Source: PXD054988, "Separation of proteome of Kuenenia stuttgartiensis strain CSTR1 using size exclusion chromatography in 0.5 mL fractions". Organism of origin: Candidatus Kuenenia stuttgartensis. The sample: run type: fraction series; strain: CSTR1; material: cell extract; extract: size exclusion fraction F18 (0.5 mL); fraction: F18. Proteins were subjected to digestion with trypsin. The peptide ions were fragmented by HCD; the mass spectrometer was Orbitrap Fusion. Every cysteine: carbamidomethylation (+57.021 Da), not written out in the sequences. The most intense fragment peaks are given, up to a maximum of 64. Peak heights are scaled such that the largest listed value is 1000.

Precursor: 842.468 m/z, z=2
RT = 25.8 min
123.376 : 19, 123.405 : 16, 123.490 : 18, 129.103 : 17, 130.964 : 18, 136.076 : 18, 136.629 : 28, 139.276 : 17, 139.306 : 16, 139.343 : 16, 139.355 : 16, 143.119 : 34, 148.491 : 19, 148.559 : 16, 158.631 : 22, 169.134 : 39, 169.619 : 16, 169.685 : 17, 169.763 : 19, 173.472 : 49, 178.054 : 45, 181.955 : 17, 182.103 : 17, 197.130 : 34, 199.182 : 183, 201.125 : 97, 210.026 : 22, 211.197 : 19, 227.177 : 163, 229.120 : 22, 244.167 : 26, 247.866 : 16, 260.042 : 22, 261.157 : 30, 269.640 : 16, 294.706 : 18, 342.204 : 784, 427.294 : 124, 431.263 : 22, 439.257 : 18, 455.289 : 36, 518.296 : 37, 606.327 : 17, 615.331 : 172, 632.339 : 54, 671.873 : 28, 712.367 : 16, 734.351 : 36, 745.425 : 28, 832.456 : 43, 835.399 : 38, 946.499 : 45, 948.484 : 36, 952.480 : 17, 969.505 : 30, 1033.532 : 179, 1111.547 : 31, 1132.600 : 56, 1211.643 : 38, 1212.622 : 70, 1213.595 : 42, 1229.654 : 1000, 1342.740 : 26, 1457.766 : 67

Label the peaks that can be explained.
261.16	y2 +NK
431.26	y4 +GI
518.30	y5 +S
632.34	y6 +N
745.43	y7 +L
832.46	y8 +S
946.50	y9 +N
1033.53	y10 +S
1132.60	y11 +V
1229.65	y12 +P
615.33	y12++
1342.74	y13 +I
671.87	y13++
1457.77	y14 +D
227.18	b2 +LI
342.20	b3 +D
455.29	b4 +I
129.10	y1-H2O
1211.64	y12-H2O
1212.62	y12-NH3
606.33	y12-H2O++
199.18	a2
427.29	a4
169.13	PV-CO internal
197.13	PV internal
201.13	SL internal
229.12	ID internal
439.26	IDIP internal

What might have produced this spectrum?
  LIDIPVSNSLNSGINK [0.99]